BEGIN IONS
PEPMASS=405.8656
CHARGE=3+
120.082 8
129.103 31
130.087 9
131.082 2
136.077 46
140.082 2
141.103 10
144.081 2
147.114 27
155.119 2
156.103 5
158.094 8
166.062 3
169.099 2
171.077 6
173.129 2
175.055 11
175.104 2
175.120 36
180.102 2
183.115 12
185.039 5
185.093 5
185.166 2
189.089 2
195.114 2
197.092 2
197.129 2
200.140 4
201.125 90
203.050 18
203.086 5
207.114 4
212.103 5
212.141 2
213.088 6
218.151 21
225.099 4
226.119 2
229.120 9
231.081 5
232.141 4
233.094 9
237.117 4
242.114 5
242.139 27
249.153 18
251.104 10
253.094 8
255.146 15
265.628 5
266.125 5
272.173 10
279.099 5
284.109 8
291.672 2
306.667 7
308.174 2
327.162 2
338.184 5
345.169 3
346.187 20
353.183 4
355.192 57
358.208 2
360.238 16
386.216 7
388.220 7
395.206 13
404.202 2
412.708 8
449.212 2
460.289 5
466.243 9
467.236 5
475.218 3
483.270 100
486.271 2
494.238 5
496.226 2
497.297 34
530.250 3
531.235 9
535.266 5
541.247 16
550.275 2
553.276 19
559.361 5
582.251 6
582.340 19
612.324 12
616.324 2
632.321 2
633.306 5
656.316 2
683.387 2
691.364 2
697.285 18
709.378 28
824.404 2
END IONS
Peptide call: DLYDPDHGKR
Confidence: high
Elemental formula: C52H78N16O18
Calculated monoisotopic mass: 1214.5680 Da
Mass error: +5.7 ppm
Share of listed intensity explained: 39%
Backbone bonds with an ion: 7 of 9
Residues whose order the peaks leave open: D1-L2, G8-K9
Labelled peaks: 136.077 imm(Y), 158.094 y1-NH3, 175.120 y1, 201.125 a2, 229.120 b2, 249.153 y4++, 306.667 y5++, 346.187 y6-H2O++, 355.192 y6++, 360.238 y3, 412.708 y7++, 494.238 y8++, 497.297 y4, 535.266 internal PDHGK, 612.324 y5, 691.364 y6-H2O, 709.378 y6, 824.404 y7

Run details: The specimen is from Arabidopsis thaliana. Protease for the digest: trypsin. Recorded on Q Exactive.